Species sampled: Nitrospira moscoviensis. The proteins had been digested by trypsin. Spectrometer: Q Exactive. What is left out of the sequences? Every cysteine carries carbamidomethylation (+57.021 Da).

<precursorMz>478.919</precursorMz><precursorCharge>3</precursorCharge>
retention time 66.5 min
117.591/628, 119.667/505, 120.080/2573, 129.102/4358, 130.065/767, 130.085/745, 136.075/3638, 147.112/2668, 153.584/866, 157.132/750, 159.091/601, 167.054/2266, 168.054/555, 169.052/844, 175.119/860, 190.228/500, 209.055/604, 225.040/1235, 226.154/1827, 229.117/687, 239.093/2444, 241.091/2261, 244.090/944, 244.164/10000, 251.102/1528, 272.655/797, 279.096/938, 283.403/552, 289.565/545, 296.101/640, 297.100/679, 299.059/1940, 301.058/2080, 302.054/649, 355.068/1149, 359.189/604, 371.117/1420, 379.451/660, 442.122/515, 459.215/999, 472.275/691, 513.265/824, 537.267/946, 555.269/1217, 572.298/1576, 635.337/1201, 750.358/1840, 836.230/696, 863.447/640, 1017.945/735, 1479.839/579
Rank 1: SKENLLDYLDPK
How sure: confident, 99%
Modified residues: none
Elemental formula: C64H103N15O22
Matched intensity: 47%
Bonds covered: 8 of 11
Taxon: Nitrospira moscoviensis
Peaks accounted for: y1 +K (147.112), y2 +P (244.164), y3 +D (359.189), y4 +L (472.275), y5 +Y (635.337), y6 +D (750.358), y7 +L (863.447), b4 (459.215), b5 +L (572.298), y1-H2O (129.102), y1-NH3 (130.085), y2-H2O (226.154), y9-NH3 2+ (537.267), b5-NH3 (555.269), imm. Y (136.075)